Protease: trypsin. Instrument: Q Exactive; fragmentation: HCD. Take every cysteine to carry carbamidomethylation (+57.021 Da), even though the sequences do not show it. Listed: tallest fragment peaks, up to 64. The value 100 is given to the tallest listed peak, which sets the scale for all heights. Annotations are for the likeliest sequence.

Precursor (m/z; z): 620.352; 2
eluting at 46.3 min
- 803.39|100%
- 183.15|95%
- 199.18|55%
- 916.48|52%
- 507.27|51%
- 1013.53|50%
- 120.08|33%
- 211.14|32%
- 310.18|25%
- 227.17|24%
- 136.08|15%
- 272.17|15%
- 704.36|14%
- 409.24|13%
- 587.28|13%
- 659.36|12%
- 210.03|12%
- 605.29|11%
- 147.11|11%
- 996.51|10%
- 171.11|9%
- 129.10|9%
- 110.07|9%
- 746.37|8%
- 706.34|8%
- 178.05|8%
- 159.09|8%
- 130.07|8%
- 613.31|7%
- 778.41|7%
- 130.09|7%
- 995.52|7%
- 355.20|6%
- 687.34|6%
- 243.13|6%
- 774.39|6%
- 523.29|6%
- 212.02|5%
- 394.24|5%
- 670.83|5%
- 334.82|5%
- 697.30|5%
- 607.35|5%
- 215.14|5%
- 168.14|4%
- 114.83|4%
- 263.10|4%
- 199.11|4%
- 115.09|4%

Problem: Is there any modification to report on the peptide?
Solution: None.

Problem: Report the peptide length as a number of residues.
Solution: The peptide is 11 residues long.

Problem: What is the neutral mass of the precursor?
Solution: 1238.689 Da = 2 × (m/z − 1.00728).

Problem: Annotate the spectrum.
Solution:
- 129.10: y1-H2O
- 130.09: y1-NH3
- 136.08: imm. Y
- 147.11: y1
- 171.11: internal LG
- 183.15: internal LP-CO
- 199.18: a2
- 211.14: internal LP
- 227.17: b2
- 310.18: y2
- 355.20: internal PLGS
- 507.27: y9++
- 605.29: internal PLGSSY
- 746.37: y6
- 803.39: y7
- 916.48: y8
- 995.52: y9-H2O
- 996.51: y9-NH3
- 1013.53: y9

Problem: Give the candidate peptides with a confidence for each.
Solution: ILPLGSSYVYK
P(correct): 99%

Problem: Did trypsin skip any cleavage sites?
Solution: None present.

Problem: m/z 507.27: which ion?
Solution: The signal at m/z 507.27 is annotated y9++: the last 9 residues (PLGSSYVYK), charge 2+.

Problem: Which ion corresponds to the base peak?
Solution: Ion: y7. m/z: 803.39. Corresponds to the last 7 residues (GSSYVYK), charge 1+.

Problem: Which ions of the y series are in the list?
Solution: y1, y2, y6, y7, y8 and y9.